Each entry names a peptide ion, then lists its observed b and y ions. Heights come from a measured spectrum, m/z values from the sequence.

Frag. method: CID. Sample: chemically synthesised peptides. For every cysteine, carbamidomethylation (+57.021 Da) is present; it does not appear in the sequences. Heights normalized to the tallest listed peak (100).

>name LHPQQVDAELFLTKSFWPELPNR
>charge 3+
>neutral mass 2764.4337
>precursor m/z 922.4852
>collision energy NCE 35
348.203 1 [b3]
352.198 1 [b6^2]
363.201 1 [y6^2]
386.215 2 [y3]
445.230 1 [b8^2]
456.240 1 [y7^2]
476.262 1 [b4]
499.299 2 [y4]
509.751 1 [b9^2]
566.293 1 [b10^2]
573.291 1 [y9^2]
604.320 1 [b5]
628.341 1 [y5]
637.338 1 [y10^2]
696.370 2 [b12^2]
703.389 1 [b6]
725.394 8 [y6]
744.404 2 [y12^2]
810.941 3 [b14^2]
817.938 5 [y13^2]
818.416 5 [b7]
854.457 2 [b15^2]
874.480 3 [y14^2]
889.453 3 [b8]
911.473 5 [y7]
974.520 2 [y16^2]
1018.495 2 [b9]
1021.031 2 [b17^2]
1032.033 2 [y17^2]
1058.542 4 [y8]
1069.557 1 [b18^2]
1081.568 3 [y18^2]
1131.579 2 [b10]
1134.078 2 [b19^2]
1145.574 9 [y9]
1145.597 9 [y19^2]
1190.620 3 [b20^2]
1209.626 2 [y20^2]
1239.147 1 [b21^2]
1258.153 100 [y21^2]
1273.669 1 [y10]
1278.648 2 [b11]
1296.168 1 [b22^2]
1326.682 1 [y22^2]
1374.716 1 [y11]
1391.732 2 [b12]
1487.801 1 [y12]
1492.779 1 [b13]
1620.874 1 [b14]
1634.869 1 [y13]
1747.953 1 [y14]
1948.033 1 [y16]

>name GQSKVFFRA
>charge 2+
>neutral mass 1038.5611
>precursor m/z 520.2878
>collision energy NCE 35
186.087 13 [b2]
201.111 1 [b4^2]
246.156 6 [y2]
273.119 8 [b3]
320.184 1 [y5^2]
324.179 1 [b6^2]
384.232 12 [y6^2]
393.224 18 [y3]
401.214 5 [b4]
427.748 51 [y7^2]
475.764 29 [b8^2]
491.777 4 [y8^2]
500.283 26 [b5]
540.293 89 [y4]
639.361 100 [y5]
647.351 6 [b6]
767.456 23 [y6]
794.420 3 [b7]
854.488 47 [y7]

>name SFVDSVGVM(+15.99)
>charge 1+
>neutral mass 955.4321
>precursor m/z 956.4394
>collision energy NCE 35
265.122 1 [y2]
322.143 5 [y3]
334.176 2 [b3]
421.212 14 [y4]
449.203 12 [b4]
508.244 13 [y5]
536.235 4 [b5]
623.271 10 [y6]
635.304 32 [b6]
692.325 24 [b7]
722.339 10 [y7]
791.393 100 [b8]
869.407 1 [y8]

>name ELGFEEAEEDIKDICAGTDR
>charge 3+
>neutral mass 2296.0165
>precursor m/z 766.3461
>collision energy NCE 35
243.134 3 [b2]
260.130 1 [y5^2]
290.146 2 [y2]
300.155 1 [b3]
340.145 7 [y6^2]
391.194 2 [y3]
396.687 1 [y7^2]
447.224 3 [b4]
448.215 20 [y4]
454.201 1 [y8^2]
518.248 13 [y9^2]
519.252 20 [y5]
574.790 16 [y10^2]
576.266 3 [b5]
632.304 14 [y11^2]
679.283 61 [y6]
696.825 18 [y12^2]
705.309 3 [b6]
753.336 8 [b13^2]
761.346 1 [y13^2]
776.346 2 [b7]
792.367 6 [y7]
796.865 61 [y14^2]
809.878 3 [b14^2]
861.386 72 [y15^2]
905.389 1 [b8]
907.394 14 [y8]
925.907 100 [y16^2]
953.922 1 [b17^2]
999.441 9 [y17^2]
1004.446 1 [b18^2]
1027.952 71 [y18^2]
1034.431 6 [b9]
1035.489 4 [y9]
1148.573 3 [y10]
1149.458 3 [b10]
1262.542 1 [b11]
1263.600 2 [y11]
1390.637 1 [b12]
1392.642 1 [y12]
1505.664 1 [b13]
1521.685 1 [y13]

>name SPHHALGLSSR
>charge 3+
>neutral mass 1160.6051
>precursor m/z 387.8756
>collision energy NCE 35
175.095 5 [y3^2]
175.119 5 [y1]
185.092 16 [b2]
230.109 5 [b4^2]
231.637 7 [y4^2]
260.148 2 [y5^2]
262.151 16 [y2]
265.627 11 [b5^2]
316.690 9 [y6^2]
322.151 86 [b3]
322.169 86 [b6^2]
349.183 96 [y3]
350.680 31 [b7^2]
352.208 7 [y7^2]
407.222 58 [b8^2]
420.738 14 [y8^2]
450.738 8 [b9^2]
459.210 13 [b4]
462.267 17 [y4]
489.267 38 [y9^2]
494.254 2 [b10^2]
519.289 100 [y5]
530.247 13 [b5]
537.794 7 [y10^2]
632.373 8 [y6]
643.331 4 [b6]
700.353 9 [b7]
703.410 2 [y7]
813.437 1 [b8]
840.469 1 [y8]
900.469 1 [b9]

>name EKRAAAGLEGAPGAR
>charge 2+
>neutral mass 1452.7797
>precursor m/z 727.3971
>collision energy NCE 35
246.156 1 [y2]
258.145 1 [b2]
303.178 1 [y3]
329.169 1 [y7^2]
399.235 1 [b8^2]
400.230 5 [y4]
414.222 1 [y9^2]
414.246 1 [b3]
471.267 1 [y5]
485.259 1 [y11^2]
485.283 1 [b4]
492.267 1 [b10^2]
527.786 1 [b11^2]
528.289 17 [y6]
556.320 1 [b5]
598.828 4 [y13^2]
604.823 1 [b13^2]
627.357 1 [b6]
640.341 1 [b14^2]
657.331 2 [y7]
662.876 100 [y14^2]
684.379 1 [b7]
770.416 1 [y8]
797.463 3 [b8]
827.437 5 [y9]
898.474 5 [y10]
926.505 13 [b9]
969.511 4 [y11]
983.527 1 [b10]
1040.548 10 [y12]
1054.564 7 [b11]
1151.617 1 [b12]
1196.649 1 [y13]
1208.638 1 [b13]
1279.675 3 [b14]
1324.744 1 [y14]

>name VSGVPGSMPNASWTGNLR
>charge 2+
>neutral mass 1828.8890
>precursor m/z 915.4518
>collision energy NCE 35
288.203 1 [y2]
343.198 3 [b4]
402.246 1 [y3]
440.250 1 [b5]
459.267 2 [y4]
497.272 1 [b6]
558.283 1 [y10^2]
560.315 3 [y5]
584.304 1 [b7]
623.803 1 [y11^2]
667.320 1 [y12^2]
715.344 8 [b8]
744.357 100 [y14^2]
746.394 3 [y6]
793.891 1 [y15^2]
812.397 1 [b9]
822.402 3 [y16^2]
833.426 3 [y7]
865.918 1 [y17^2]
904.464 1 [y8]
926.440 1 [b10]
997.477 1 [b11]
1018.506 1 [y9]
1084.509 1 [b12]
1115.559 22 [y10]
1246.600 3 [y11]
1270.589 1 [b13]
1333.632 1 [y12]
1371.636 1 [b14]
1390.653 1 [y13]
1428.658 1 [b15]
1487.706 20 [y14]
1542.701 1 [b16]
1586.774 1 [y15]
1655.785 1 [b17]

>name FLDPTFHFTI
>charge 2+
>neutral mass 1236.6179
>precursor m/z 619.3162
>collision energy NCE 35
233.150 46 [y2]
261.160 34 [b2]
376.187 48 [b3]
380.218 1 [y3]
383.200 1 [y6^2]
429.711 1 [b7^2]
431.727 6 [y7^2]
473.239 1 [b4]
489.240 17 [y8^2]
503.245 2 [b8^2]
517.277 11 [y4]
545.782 5 [y9^2]
553.769 50 [b9^2]
574.287 4 [b5]
664.345 3 [y5]
721.356 6 [b6]
765.393 3 [y6]
858.414 4 [b7]
862.446 84 [y7]
977.473 100 [y8]
1005.483 8 [b8]
1090.557 5 [y9]
1106.531 6 [b9]

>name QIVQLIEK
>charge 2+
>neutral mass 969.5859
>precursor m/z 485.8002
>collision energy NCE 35
147.113 13 [y1]
242.150 20 [b2]
276.155 44 [y2]
315.695 5 [y5^2]
341.218 7 [b3]
365.229 70 [y6^2]
389.239 45 [y3]
469.277 12 [b4]
502.324 95 [y4]
582.361 2 [b5]
630.382 100 [y5]
695.445 3 [b6]
729.451 69 [y6]
824.488 7 [b7]
842.535 3 [y7]

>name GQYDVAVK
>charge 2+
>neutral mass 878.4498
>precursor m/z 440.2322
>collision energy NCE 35
147.113 3 [y1]
186.087 30 [b2]
246.181 2 [y2]
317.218 4 [y3]
347.692 1 [y6^2]
349.151 6 [b3]
411.721 1 [y7^2]
416.287 2 [y4]
464.178 1 [b4]
531.314 15 [y5]
563.246 2 [b5]
634.283 2 [b6]
694.377 100 [y6]
733.352 8 [b7]
822.436 1 [y7]

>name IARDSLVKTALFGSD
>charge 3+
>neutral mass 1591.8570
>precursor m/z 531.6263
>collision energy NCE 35
171.118 1 [b3^2]
185.128 1 [b2]
221.077 7 [y2]
228.632 1 [b4^2]
272.148 1 [b5^2]
278.098 11 [y3]
328.690 2 [b6^2]
341.230 1 [b3]
378.224 4 [b7^2]
419.719 1 [y8^2]
425.167 24 [y4]
442.272 14 [b8^2]
456.257 4 [b4]
469.253 3 [y9^2]
492.795 5 [b9^2]
525.795 1 [y10^2]
528.314 1 [b10^2]
538.251 5 [y5]
543.289 3 [b5]
569.311 1 [y11^2]
584.856 100 [b11^2]
609.288 2 [y6]
626.825 1 [y12^2]
656.373 8 [b6]
658.390 79 [b12^2]
686.901 35 [b13^2]
704.875 1 [y13^2]
710.336 7 [y7]
730.417 63 [b14^2]
740.394 1 [y14^2]
755.441 38 [b7]
838.430 5 [y8]
883.536 2 [b8]
937.499 1 [y9]
984.584 1 [b9]
1050.583 1 [y10]
1055.621 1 [b10]
1168.705 1 [b11]

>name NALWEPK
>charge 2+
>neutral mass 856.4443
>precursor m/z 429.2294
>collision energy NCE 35
147.113 1 [y1]
186.087 28 [b2]
244.166 10 [y2]
280.147 1 [y4^2]
299.171 46 [b3]
336.689 3 [y5^2]
372.208 4 [y6^2]
373.208 10 [y3]
485.251 6 [b4]
559.287 100 [y4]
614.293 5 [b5]
672.372 93 [y5]
711.346 1 [b6]
743.409 3 [y6]